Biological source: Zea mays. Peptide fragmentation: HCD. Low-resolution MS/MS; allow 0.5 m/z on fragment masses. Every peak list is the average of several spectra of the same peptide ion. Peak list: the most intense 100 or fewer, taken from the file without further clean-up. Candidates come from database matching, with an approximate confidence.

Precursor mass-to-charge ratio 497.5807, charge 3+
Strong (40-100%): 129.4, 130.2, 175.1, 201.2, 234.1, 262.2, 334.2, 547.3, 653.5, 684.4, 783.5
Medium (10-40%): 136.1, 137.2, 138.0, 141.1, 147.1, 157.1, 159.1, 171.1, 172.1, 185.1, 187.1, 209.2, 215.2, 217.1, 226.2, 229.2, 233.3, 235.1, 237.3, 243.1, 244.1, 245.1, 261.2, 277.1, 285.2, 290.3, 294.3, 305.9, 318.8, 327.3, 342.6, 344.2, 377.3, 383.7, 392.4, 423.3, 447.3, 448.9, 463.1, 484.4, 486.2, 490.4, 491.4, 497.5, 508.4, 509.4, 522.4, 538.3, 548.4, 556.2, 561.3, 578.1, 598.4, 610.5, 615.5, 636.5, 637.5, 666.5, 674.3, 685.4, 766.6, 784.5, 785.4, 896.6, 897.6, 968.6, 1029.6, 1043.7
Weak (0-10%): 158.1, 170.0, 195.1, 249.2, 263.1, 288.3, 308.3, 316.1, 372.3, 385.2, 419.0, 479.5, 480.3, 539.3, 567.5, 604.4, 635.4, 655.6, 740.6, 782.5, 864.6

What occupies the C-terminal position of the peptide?
Residue: lysine (K).

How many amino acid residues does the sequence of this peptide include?
Peptide length = 13 residues.

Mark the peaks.
y(1) +K	147.1
y(3) +DD	377.3
y(4) +L	490.4
y(5) +G	547.3
y(6) +H	684.4
y(7) +V	783.5
y(7)++	392.4
y(8) +I	896.6
y(8)++	448.9
y(9) +F	1043.7
y(9)++	522.4
a(2)	234.1
b(2)-NH3 or y(2)-NH3	245.1
y(2) or b(2)	262.2
y(11)++ or b(11)++	615.5
y(5) iso1	548.4
y(6) iso1	685.4
y(7) iso1	784.5
y(8) iso1	897.6

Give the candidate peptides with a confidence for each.
NFGEFIVHGLDDK 99%

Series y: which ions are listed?
y1, y3, y4, y5, y6, y7, y8 and y9.

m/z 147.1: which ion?
That's y(1) at m/z 147.1, in other words the last residue (K), charge 1+.